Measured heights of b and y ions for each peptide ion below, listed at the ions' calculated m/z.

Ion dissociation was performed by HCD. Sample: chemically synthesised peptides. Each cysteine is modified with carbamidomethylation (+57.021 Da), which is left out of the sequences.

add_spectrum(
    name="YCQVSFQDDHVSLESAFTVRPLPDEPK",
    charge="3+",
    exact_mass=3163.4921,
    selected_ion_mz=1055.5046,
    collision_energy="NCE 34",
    mz=[147.113, 244.166, 324.101, 373.208, 452.160, 551.228, 585.288, 728.893, 795.425, 893.473, 951.526, 1011.536, 1069.050, 1126.563, 1151.642, 1190.593, 1264.127, 1280.500, 1290.613, 1298.710, 1307.643, 1357.177, 1369.747, 1456.779, 1585.822, 1698.906, 1785.938, 1885.007],
    i=[23, 100, 85, 7, 65, 17, 23, 5, 7, 6, 13, 14, 8, 9, 14, 6, 8, 12, 15, 22, 36, 10, 11, 28, 30, 9, 55, 7],
    ann=["y1+", "y2+", "b2+", "y3+", "b3+", "b4+", "y5+", "y13++", "y7+", "y16++", "y8+", "y18++", "y19++", "y20++", "y10+", "y21++", "y22++", "b10+", "b22++", "y11+", "y23++", "y24++", "y12+", "y13+", "y14+", "y15+", "y16+", "y17+"]
)

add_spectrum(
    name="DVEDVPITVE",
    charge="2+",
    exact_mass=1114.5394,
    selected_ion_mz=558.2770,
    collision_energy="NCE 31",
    mz=[148.060, 215.103, 247.129, 344.145, 348.177, 459.172, 461.261, 655.293, 768.377, 772.409, 869.425, 968.494],
    i=[72, 100, 34, 30, 27, 86, 3, 5, 1, 1, 5, 9],
    ann=["y1+", "b2+", "y2+", "b3+", "y3+", "b4+", "y4+", "b6+", "b7+", "y7+", "b8+", "b9+"]
)

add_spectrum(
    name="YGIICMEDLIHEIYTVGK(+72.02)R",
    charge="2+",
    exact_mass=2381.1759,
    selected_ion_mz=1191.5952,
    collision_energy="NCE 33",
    mz=[175.119, 221.092, 334.176, 432.257, 447.260, 531.325, 632.373, 795.436, 908.520, 1037.563, 1174.621, 1287.706, 1400.790, 1515.817, 1644.859],
    i=[55, 33, 64, 30, 11, 14, 26, 34, 38, 43, 100, 38, 22, 17, 15],
    ann=["y1+", "b2+", "b3+", "y3+", "b4+", "y4+", "y5+", "y6+", "y7+", "y8+", "y9+", "y10+", "y11+", "y12+", "y13+"]
)

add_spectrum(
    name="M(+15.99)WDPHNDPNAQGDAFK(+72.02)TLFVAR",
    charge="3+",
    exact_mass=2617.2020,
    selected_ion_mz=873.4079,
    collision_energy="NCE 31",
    mz=[175.119, 246.156, 246.650, 334.122, 345.224, 449.149, 453.774, 456.669, 492.293, 505.195, 527.308, 546.202, 562.217, 597.735, 605.377, 661.765, 683.261, 690.275, 706.425, 712.880, 747.789, 748.399, 783.307, 797.304, 853.947, 856.842, 906.541, 912.331, 956.900, 1009.383, 1037.011, 1053.609, 1085.537, 1123.426, 1124.646, 1194.463, 1239.673, 1296.695, 1322.522, 1379.543, 1424.753, 1494.570, 1495.790, 1706.886, 1712.676],
    i=[36, 44, 3, 38, 19, 31, 2, 10, 54, 1, 5, 1, 40, 16, 32, 7, 6, 5, 100, 4, 2, 1, 6, 6, 1, 1, 87, 28, 1, 6, 3, 52, 10, 9, 37, 12, 19, 63, 7, 1, 11, 3, 1, 1, 5],
    ann=["y1+", "y2+", "y4++", "b2+", "y3+", "b3+", "y7++", "b7++", "y4+", "b8++", "y8++", "b4+", "b9++", "b10++", "y5+", "b11++", "b5+", "b12++", "y6+", "y12++", "b13++", "y13++", "b14++", "b6+", "y15++", "b15++", "y7+", "b7+", "b16++", "b8+", "y18++", "y8+", "y19++", "b9+", "y9+", "b10+", "y10+", "y11+", "b11+", "b12+", "y12+", "b13+", "y13+", "y15+", "b15+"]
)

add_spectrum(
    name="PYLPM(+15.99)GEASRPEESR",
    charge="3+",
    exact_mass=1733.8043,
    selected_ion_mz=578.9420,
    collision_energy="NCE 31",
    mz=[175.119, 261.123, 262.151, 374.207, 387.199, 391.194, 430.715, 466.233, 471.260, 520.236, 530.755, 559.265, 559.769, 617.289, 618.296, 632.783, 681.309, 737.851, 819.383, 931.459, 1344.625],
    i=[16, 100, 29, 21, 1, 2, 1, 9, 1, 1, 1, 6, 2, 3, 3, 3, 84, 27, 19, 1, 1],
    ann=["y1+", "b2+", "y2+", "b3+", "y6++", "y3+", "y7++", "y8++", "b4+", "y4+", "y9++", "y10++", "b10++", "y5+", "b5+", "y11++", "y12++", "y13++", "y14++", "y8+", "b12+"]
)